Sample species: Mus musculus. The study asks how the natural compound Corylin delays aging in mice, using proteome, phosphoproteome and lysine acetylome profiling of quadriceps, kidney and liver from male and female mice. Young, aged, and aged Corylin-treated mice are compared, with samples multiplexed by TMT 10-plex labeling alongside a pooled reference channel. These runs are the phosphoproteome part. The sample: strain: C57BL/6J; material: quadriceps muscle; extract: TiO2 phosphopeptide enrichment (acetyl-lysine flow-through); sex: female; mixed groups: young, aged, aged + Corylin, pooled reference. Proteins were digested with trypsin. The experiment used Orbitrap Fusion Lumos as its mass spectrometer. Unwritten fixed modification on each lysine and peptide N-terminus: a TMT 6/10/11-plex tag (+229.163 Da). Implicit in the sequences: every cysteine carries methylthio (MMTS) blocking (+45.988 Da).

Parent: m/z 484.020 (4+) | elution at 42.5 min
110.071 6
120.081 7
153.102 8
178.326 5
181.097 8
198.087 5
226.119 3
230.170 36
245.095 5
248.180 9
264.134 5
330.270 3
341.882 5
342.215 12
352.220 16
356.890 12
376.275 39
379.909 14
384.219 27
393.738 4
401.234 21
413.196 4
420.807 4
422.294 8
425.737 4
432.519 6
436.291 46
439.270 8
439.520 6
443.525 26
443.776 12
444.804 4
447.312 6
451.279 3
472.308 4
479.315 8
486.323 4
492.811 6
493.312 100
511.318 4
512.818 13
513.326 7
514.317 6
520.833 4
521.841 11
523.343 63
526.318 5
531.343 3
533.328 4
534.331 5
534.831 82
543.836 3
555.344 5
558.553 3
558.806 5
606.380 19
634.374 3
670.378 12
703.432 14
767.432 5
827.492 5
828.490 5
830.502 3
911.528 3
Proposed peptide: GGGLKNT(ph)PM(ox)FK, 99%
Modifications: phosphorylation on T7 and oxidation on M9
From protein: Protein-L-isoaspartate O-methyltransferase domain-containing protein 2 (Pcmtd2, Q8BHD8)
Residues: 266-276
Species: Mus musculus
Measured neutral mass: 1932.051 Da
Identified fragments: 493.312 b6(2+) | 534.831 b7-98(2+) | 523.343 y2 | 436.291 b5(2+) | 376.275 y1 | 230.170 cleaved tag | 384.219 y4(2+) | 401.234 b3 | 606.380 y3-64 | 352.220 y4-64(2+) | 703.432 y4-64 | 670.378 y3 | 120.081 imm(F) | 514.317 b4 | 245.095 int PM(ox) | 767.432 y4 | 486.323 a4 | 425.737 y5-98(2+) | 472.308 int KN